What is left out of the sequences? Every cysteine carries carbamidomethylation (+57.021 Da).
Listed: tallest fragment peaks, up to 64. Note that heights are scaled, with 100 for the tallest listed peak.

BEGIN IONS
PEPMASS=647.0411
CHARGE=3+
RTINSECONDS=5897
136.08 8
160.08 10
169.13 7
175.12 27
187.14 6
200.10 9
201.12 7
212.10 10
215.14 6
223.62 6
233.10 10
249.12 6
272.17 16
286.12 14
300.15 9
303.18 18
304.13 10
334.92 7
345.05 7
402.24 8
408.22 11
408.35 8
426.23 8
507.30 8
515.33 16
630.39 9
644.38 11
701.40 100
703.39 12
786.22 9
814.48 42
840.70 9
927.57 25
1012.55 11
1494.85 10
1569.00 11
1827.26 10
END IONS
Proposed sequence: MTALAPNLTVLLGELVGAR (very strong)
PTMs: none
Elemental formula: C86H151N23O25S
Calculated monoisotopic mass: 1938.0972 Da
Intensity explained: 62%
Cleavages seen: 10 of 18
Precursor neutral mass: 1938.101 Da
Order not fixed by the main ion series: M1-T2, L4-V10, G17-A18
Annotated peaks:
mz,ion
175.12,y_1
303.18,y_3
402.24,y_4
515.33,y_5
644.38,y_6
701.40,y_7
814.48,y_8
927.57,y_9
233.10,b_2
304.13,b_3
1012.55,b_10
286.12,b_3-H2O
201.12,internal TV
212.10,internal PN
426.23,internal PNLT

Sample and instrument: Digestion was done with trypsin. Frag. method: HCD.